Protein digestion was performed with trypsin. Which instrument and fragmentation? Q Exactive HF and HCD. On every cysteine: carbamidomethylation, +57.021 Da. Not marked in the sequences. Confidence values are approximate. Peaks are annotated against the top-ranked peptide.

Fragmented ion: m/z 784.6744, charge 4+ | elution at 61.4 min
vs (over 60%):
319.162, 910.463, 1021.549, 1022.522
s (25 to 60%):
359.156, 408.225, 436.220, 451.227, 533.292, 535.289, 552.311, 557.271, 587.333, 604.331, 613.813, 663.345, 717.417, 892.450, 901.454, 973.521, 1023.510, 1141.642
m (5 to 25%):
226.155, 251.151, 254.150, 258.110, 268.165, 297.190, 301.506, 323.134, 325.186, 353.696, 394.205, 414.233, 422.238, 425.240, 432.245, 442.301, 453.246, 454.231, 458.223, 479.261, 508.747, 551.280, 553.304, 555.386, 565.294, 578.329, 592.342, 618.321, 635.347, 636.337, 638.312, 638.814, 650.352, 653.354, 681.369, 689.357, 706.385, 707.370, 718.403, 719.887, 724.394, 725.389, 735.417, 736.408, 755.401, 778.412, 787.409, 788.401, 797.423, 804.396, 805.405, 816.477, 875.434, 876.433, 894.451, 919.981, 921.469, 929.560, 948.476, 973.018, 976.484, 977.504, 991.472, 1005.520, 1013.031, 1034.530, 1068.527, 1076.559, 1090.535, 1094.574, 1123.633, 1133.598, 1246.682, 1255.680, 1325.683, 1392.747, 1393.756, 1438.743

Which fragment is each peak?
internal-AAD = 258.110, internal-PGL = 268.165, y3 = 319.162, b4-NH3 = 323.134, internal-GPGL = 325.186, internal-TAAD = 359.156, y4-H2O = 414.233, internal-PPAGV = 422.238, internal-PDLV = 425.240, y4 = 432.245, b5-NH3 = 436.220, b5 = 453.246, internal-PAGVE = 454.231, y5 = 533.292, b6-NH3 = 535.289, internal-PPAGVE = 551.280, b6 = 552.311, y6 = 604.331, b7-H2O = 635.347, b7-NH3 = 636.337, b7 = 653.354, y20+++ = 681.369, b8-H2O = 706.385, b8-NH3 = 707.370, y7 = 717.417, b8 = 724.394, b9-NH3 = 778.412, y8 = 816.477, b10-H2O = 892.450, b10 = 910.463, y9 = 929.560, y19++ = 973.018, y19++ M+1 = 973.521, b11-H2O = 1005.520, y20-NH3++ = 1013.031, y20++ = 1021.549, b12-H2O = 1076.559, b12 = 1094.574, y11-H2O = 1123.633, y11 = 1141.642, y12 = 1255.680, y13 = 1392.747, y13 M+1 = 1393.756

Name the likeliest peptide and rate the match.
QGPGLVTAADIAPPAGVEVHNPDLVLATLN[Deamidated]GK
Estimated probability: 0.95

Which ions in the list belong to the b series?
b5, b6, b7, b8, b10 and b12.

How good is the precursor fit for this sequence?
The theoretical value, m/z 784.6726, yields a relative error of +2.3 ppm.